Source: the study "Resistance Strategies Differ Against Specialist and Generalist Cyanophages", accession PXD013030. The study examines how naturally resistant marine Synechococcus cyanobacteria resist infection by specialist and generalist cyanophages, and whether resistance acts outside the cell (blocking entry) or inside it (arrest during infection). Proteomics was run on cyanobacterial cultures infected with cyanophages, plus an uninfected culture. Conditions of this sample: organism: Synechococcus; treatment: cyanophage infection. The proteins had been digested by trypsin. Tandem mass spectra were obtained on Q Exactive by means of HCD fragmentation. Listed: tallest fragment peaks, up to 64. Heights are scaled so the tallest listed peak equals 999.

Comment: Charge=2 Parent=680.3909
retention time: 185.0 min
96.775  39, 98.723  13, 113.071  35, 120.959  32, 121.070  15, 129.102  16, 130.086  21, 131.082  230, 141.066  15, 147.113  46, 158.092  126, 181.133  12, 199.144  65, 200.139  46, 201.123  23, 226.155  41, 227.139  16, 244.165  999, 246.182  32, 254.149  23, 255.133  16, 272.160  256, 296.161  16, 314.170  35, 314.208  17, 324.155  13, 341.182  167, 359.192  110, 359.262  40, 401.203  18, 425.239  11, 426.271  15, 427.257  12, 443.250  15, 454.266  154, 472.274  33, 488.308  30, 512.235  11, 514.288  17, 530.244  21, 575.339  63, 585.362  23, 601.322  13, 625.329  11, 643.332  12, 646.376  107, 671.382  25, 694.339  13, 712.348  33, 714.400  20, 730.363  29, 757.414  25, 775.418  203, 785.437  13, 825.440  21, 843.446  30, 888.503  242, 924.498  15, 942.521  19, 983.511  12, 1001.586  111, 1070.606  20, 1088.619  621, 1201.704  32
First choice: (cam)-TLSLLEASELVK
Certainty: 55%
Alternatives: n/a
Precursor neutral mass: 1358.767 Da
Matched peaks: a(2) = 244.165, y(10) = 1088.619, b(2) = 272.160, y(8) = 888.503, a(1) = 131.082, y(7) = 775.418, b(3)-H2O = 341.182, b(4)-H2O = 454.266, y(9) = 1001.586, b(3) = 359.192, y(6) = 646.376, y(5) = 575.339, y(1) = 147.113, y(3) = 359.262, int(LEA) = 314.170, b(4) = 472.274, y(2) = 246.182, y(11) = 1201.704, y(4) = 488.308, y(7)-H2O = 757.414, prec-H2O^2 = 671.382, int(LS) = 201.123, b(2)-H2O = 254.149, b(5) = 585.362, y(1)-NH3 = 130.086, b(6) = 714.400, y(10)-H2O = 1070.606, int(LEAS) = 401.203, int(LSL) = 314.208, y(1)-H2O = 129.102, int(LEA-H2O) = 296.161, int(SLLE) = 443.250, b(7) = 785.437, b(9)-H2O = 983.511, int(LLEA) = 427.257